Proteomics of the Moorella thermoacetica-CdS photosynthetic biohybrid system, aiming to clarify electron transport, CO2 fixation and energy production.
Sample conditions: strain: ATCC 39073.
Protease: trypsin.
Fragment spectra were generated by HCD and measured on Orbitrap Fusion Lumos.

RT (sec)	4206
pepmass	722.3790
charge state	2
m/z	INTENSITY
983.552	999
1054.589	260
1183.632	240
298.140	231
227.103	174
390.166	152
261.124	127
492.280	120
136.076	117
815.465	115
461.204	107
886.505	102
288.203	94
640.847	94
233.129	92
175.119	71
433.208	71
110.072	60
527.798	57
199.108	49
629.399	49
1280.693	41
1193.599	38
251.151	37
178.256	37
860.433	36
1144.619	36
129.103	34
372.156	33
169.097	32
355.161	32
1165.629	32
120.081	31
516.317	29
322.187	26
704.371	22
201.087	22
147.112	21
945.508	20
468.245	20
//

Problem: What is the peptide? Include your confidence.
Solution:
* YPEAPAGELVELR (confidence 0.99)

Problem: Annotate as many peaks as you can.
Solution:
983.552,y9
1054.589,y10
1183.632,y11
298.140,internal-PEA
227.103,internal-PE
390.166,b3
261.124,b2
492.280,y9^2
136.076,Imm-Y
815.465,y7
461.204,b4
886.505,y8
288.203,y2
640.847,y12^2
233.129,a2
175.119,y1
433.208,a4
527.798,y10^2
199.108,internal-PE-CO
629.399,y5
1280.693,y12
372.156,b3-H2O
169.097,internal-AP
355.161,internal-PAGE
1165.629,y11-H2O
516.317,y4
201.087,internal-EA
468.245,internal-PAGEL

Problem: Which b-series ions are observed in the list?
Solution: b2, b3 and b4.